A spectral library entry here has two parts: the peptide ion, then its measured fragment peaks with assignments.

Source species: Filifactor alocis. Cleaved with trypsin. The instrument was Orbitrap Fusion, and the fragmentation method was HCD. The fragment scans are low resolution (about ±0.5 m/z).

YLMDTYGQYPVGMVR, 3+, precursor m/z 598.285
<peaks>
mass=169.13;height=10
mass=170.13;height=4
mass=175.06;height=5 = y1
mass=186.01;height=10
mass=197.14;height=5
mass=233.09;height=3
mass=246.99;height=5
mass=249.17;height=21 = a2
mass=250.12;height=2
mass=274.15;height=3 = y2
mass=277.10;height=12 = b2
mass=304.08;height=5
mass=327.15;height=3
mass=329.71;height=39 = y6 2+
mass=330.73;height=5
mass=348.17;height=4
mass=349.16;height=7
mass=360.11;height=4
mass=362.11;height=4
mass=380.15;height=3 = a3
mass=385.16;height=4
mass=411.21;height=3 = y7 2+
mass=423.01;height=3
mass=462.17;height=37 = y4
mass=463.24;height=11 = y4 M+1
mass=474.87;height=3
mass=483.22;height=3
mass=484.21;height=3
mass=493.27;height=3
mass=501.21;height=3
mass=511.16;height=3
mass=523.12;height=4 = b4
mass=543.12;height=3
mass=561.29;height=24 = y5
mass=562.29;height=4 = y5 M+1
mass=606.20;height=5 = b5-H2O
mass=607.29;height=3 = b5-H2O M+1
mass=624.31;height=4 = b5
mass=625.15;height=3
mass=641.30;height=4 = y6-NH3
mass=658.29;height=100 = y6
mass=659.30;height=37 = y6 M+1
mass=660.16;height=8
mass=686.15;height=3
mass=696.19;height=3
mass=728.07;height=4
mass=769.17;height=3
mass=770.37;height=5
mass=787.43;height=3
mass=821.38;height=19 = y7
mass=822.36;height=6 = y7 M+1
mass=823.43;height=4
mass=824.39;height=2
mass=841.32;height=3
mass=861.17;height=7
mass=862.17;height=5
mass=937.43;height=3
mass=949.49;height=4 = y8
mass=954.42;height=3
mass=955.37;height=3
mass=972.30;height=7 = b8
mass=973.28;height=4 = b8 M+1
mass=1006.42;height=7 = y9
mass=1007.46;height=4 = y9 M+1
</peaks>
Match confidence: confident, 99%